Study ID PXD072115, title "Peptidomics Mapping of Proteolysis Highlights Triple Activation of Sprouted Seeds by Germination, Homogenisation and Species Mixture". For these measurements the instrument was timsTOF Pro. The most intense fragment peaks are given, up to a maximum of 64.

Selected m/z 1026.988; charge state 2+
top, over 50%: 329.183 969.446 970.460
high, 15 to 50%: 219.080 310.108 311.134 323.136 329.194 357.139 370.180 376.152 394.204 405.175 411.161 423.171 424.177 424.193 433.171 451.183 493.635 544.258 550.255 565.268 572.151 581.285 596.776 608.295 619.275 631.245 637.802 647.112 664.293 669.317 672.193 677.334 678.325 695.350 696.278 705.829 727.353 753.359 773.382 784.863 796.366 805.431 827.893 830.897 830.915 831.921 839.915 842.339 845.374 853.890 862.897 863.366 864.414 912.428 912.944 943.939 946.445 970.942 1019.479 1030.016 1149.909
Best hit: YDTAVNPQQRYETSAVNP (less likely)
Measured neutral mass: 2051.961 Da
Identified fragments:
329.183	y3
969.446	b17^2
862.897	b15^2
912.428	b16^2
853.890	b15-H2O^2
550.255	b5
451.183	b4
664.293	b6
1019.479	y9-NH3
433.171	b4-H2O
863.366	y8-NH3
637.802	y11-H2O^2
695.350	y12^2